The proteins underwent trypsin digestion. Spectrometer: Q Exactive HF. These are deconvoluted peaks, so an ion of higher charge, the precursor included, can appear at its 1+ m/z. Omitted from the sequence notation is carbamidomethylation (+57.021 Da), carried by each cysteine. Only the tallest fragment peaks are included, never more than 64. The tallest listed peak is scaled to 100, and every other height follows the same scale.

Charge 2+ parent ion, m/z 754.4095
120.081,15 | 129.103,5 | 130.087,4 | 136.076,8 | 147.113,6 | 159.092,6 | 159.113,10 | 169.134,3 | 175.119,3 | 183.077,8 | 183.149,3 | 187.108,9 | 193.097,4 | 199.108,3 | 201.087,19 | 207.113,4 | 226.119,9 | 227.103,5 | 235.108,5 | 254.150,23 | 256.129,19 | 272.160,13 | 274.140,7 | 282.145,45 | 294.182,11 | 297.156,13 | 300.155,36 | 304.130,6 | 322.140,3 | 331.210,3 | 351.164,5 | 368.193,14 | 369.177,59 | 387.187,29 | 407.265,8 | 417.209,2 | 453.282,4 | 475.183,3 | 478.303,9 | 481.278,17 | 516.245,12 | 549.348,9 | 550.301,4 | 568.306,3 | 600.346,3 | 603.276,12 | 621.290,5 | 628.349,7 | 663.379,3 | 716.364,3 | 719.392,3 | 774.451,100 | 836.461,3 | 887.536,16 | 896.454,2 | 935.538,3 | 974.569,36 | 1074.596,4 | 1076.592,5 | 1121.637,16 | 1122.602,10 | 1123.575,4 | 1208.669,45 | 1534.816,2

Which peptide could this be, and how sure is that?
#1 (ac)-ASVSFSLPQAALFK [99%]

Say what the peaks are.
120.081: imm. F, 129.103: y1-18, 130.087: y1-17, 147.113: y1, 159.113: internal SV-28, 183.077: b2-18, 187.108: internal SV, 201.087: b2, 207.113: internal SF-28, 226.119: internal PQ, 235.108: internal SF, 256.129: internal SVS-18, 272.160: a3, 274.140: internal SVS, 282.145: b3-18, 294.182: y2, 297.156: internal PQA, 300.155: b3, 304.130: internal SFS-18, 322.140: internal SFS, 368.193: internal PQAA, 369.177: b4-18, 387.187: b4, 407.265: y3, 478.303: y4, 481.278: internal PQAAL, 516.245: b5-18, 603.276: b6-18, 621.290: b6, 628.349: internal PQAALF, 716.364: b7-18, 774.451: y7, 887.536: y8, 974.569: y9, 1121.637: y10, 1208.669: y11

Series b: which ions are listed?
b2, b3, b4 and b6.

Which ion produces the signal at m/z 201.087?
m/z 201.087 corresponds to b2, i.e. the first 2 residues (AS), charge 1+.

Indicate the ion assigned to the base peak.
m/z 774.451 is assigned as y7, that is, the last 7 residues (PQAALFK), charge 1+.